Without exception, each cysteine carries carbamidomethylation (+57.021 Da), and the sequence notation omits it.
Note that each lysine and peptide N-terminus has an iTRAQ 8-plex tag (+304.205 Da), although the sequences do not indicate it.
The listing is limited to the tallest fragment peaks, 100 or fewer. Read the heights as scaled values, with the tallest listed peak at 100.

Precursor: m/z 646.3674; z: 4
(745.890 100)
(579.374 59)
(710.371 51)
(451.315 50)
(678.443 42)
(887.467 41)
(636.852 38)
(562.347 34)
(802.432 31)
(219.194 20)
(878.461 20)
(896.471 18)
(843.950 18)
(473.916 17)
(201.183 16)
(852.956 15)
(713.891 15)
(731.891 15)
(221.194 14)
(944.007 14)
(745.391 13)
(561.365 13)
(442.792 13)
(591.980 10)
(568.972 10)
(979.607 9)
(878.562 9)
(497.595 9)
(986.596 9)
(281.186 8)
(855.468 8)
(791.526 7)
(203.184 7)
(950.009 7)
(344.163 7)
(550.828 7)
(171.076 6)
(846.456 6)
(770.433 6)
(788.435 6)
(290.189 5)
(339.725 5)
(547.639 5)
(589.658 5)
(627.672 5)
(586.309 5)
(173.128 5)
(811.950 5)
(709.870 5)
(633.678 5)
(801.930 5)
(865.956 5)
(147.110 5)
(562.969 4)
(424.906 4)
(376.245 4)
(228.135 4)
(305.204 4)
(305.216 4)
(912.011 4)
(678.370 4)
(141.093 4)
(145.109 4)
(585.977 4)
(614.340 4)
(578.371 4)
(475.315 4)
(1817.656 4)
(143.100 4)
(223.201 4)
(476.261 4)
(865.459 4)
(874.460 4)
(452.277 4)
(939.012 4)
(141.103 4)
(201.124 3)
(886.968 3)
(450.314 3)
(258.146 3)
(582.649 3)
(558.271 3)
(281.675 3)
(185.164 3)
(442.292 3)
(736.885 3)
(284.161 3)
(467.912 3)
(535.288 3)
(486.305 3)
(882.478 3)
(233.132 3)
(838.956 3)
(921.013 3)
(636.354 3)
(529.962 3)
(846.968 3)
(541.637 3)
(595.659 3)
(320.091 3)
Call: FKSEGDM(+15.99)ALTSLVQK (0.99)
Modified residues: oxidation on M7
Chemical formula: C93[13C]21H192N27[15N]3O34S
Precursor error: -5.7 ppm
Bonds covered: 13 of 14
Residues whose order the peaks leave open: G5-D6
Peaks accounted for: b8++ at 745.89; y2 at 579.37; b7++ at 710.37; y1 at 451.32; y3 at 678.44; b11-H2O++ at 887.47; b6++ at 636.85; y2-NH3 at 562.35; b9++ at 802.43; b11++ at 896.47; b10-H2O++ at 843.95; b10++ at 852.96; b12-H2O++ at 944.01; y2-H2O at 561.37; b2++ at 442.79; y6 at 979.61; y5 at 878.56; y4 at 791.53; b4++ at 550.83; y2++ at 290.19; y3++ at 339.73; SL-CO internal at 173.13; VQ internal at 228.14; tag ion at 305.22; b1 at 452.28; SL internal at 201.12; y2-NH3++ at 281.68; b8-H2O++ at 736.89; b3++ at 486.31; GDM(+15.99) internal at 320.09

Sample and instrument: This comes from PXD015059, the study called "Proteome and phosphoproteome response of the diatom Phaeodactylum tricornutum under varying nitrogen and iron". organism=Phaeodactylum tricornutum. Experimental condition: material: cells; fraction: fraction 3. The experiment used LTQ Orbitrap Velos as its mass spectrometer.